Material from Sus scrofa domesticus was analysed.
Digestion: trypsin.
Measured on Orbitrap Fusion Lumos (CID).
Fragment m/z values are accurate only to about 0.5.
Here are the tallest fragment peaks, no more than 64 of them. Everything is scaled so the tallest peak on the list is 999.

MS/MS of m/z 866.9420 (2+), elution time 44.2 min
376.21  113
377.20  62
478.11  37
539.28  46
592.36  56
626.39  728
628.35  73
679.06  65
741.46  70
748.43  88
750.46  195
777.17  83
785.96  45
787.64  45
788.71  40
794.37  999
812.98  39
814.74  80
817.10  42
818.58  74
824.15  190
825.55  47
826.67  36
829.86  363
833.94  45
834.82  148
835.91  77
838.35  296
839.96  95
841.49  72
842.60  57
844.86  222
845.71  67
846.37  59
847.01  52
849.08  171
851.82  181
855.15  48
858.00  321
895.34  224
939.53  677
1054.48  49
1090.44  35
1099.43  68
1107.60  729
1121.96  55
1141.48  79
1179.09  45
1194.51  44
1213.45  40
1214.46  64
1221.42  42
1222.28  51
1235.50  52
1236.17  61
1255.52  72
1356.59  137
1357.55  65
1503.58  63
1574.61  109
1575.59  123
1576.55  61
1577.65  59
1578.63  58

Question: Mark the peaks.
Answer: 376.21 is y1; 539.28 is y2; 626.39 is y3; 741.46 is y4; 838.35 is y5; 939.53 is y6; 1054.48 is y7; 1141.48 is y8; 1255.52 is y9; 628.35 is y9^2+; 1356.59 is y10; 377.20 is b1; 478.11 is b2; 592.36 is b3; 794.37 is b5; 895.34 is b6; 1107.60 is b8; 1194.51 is b9; 1357.55 is b10; 777.17 is b5-NH3; 1090.44 is b8-NH3; 858.00 is p-H2O^2+

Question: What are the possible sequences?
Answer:
1. (+229.16)-FTNSDTPDSYK(+229.16) [99%]

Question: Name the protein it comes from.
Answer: Torsin-1A-interacting protein 1 (TOR1AIP1, A0A0B8RS71), residues 562 to 572.